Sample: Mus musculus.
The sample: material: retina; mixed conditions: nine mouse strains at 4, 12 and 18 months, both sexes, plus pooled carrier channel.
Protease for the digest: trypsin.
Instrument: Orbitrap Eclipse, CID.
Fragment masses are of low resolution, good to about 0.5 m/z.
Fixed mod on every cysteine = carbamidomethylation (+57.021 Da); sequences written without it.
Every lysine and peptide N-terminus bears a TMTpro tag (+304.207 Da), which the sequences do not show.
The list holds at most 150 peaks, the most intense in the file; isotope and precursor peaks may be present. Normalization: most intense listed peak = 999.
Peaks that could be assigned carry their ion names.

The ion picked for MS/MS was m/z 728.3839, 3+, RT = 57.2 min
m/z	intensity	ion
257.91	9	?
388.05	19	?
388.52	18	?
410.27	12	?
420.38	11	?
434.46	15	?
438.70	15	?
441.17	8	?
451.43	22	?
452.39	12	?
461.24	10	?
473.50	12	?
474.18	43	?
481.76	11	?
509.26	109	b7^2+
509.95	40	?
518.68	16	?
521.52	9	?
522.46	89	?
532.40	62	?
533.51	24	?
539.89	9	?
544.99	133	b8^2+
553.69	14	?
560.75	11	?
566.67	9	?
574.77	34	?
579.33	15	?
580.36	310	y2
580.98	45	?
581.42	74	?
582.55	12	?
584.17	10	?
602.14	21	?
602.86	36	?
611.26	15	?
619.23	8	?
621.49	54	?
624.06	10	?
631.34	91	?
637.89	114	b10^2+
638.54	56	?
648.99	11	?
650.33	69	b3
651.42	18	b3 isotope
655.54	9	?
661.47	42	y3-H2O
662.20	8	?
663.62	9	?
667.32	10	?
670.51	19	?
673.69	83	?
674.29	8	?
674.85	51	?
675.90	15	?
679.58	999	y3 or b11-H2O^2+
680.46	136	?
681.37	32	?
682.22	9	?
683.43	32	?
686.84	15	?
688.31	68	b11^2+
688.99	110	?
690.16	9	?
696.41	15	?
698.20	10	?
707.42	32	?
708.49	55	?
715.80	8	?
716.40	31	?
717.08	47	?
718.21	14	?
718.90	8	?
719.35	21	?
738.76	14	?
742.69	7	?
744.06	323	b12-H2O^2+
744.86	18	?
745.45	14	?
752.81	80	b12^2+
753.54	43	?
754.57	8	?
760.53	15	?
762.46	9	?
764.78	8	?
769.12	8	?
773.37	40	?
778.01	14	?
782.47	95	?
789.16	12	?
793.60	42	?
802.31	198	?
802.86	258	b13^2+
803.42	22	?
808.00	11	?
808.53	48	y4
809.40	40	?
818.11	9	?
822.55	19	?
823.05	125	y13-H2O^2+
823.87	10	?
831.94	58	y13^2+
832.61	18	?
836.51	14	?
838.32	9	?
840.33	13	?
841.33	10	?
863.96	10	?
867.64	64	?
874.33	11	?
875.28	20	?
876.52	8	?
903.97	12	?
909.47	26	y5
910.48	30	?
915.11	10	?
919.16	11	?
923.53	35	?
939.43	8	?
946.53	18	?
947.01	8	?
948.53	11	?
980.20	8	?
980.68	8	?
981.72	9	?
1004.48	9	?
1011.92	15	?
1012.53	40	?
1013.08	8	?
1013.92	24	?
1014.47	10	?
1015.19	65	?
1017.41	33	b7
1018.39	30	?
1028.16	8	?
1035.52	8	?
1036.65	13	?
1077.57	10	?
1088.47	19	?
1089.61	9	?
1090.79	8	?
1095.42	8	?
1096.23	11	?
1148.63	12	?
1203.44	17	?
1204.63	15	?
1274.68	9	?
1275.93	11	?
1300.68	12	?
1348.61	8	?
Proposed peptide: ESEPQAAADATEVKE
Probability: 99%
Alternative assignments: -
PTMs: only the fixed ones
Error: +2.2 ppm
Share of listed intensity explained: 47%
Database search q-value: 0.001
Termini: one end was not made by the enzyme
Order taken from the database: E1-S2, P4-A7, D9-A10, K14-E15